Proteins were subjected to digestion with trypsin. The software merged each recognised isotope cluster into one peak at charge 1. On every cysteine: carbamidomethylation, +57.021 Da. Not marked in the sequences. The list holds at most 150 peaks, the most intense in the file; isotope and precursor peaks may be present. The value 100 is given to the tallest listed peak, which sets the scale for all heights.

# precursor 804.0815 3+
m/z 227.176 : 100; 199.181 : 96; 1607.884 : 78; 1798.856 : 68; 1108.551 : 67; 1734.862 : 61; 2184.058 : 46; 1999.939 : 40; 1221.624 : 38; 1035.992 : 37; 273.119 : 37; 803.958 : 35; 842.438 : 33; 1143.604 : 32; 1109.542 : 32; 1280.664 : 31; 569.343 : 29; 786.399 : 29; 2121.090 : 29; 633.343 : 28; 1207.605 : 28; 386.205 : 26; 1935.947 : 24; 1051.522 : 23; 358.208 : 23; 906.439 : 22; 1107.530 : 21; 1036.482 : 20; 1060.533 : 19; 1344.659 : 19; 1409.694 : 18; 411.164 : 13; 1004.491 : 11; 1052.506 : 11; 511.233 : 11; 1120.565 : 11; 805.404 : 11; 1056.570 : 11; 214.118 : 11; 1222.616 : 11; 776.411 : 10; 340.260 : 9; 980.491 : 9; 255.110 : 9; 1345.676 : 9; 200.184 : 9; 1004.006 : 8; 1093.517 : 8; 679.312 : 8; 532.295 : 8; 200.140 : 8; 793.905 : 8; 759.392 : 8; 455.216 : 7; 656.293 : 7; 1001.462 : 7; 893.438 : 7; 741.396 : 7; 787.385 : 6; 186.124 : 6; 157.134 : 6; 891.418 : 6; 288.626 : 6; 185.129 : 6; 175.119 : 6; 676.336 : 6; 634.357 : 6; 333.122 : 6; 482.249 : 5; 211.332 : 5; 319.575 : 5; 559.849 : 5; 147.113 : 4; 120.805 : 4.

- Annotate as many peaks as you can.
  175.119 -> y1, 199.181 -> a2, 200.184 -> a2 M+1, 227.176 -> b2, 255.110 -> internal ASN-H2O, 273.119 -> internal ASN, 340.260 -> b3, 386.205 -> internal LASN, 455.216 -> internal PDLE, 532.295 -> y4, 569.343 -> y5-CH4SO, 633.343 -> y5, 787.385 -> y7-H2O, 793.905 -> y14²⁺, 842.438 -> y8-CH4SO, 891.418 -> y16-NH3²⁺, 906.439 -> y8, 1035.992 -> y19²⁺, 1056.570 -> y10-CH4SO, 1120.565 -> y10, 1143.604 -> y11-CH4SO, 1207.605 -> y11, 1280.664 -> y12-CH4SO, 1344.659 -> y12, 1734.862 -> y16-CH4SO, 1798.856 -> y16, 1935.947 -> y18-CH4SO, 1999.939 -> y18, 2184.058 -> y20

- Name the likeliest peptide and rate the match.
  LLLASNPDLEHSTITGDTPLM[+15.9949]R - 99%

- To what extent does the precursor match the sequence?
  The calculated value is m/z 804.0809, and the resulting error is +0.7 ppm.

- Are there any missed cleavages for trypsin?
  No, none.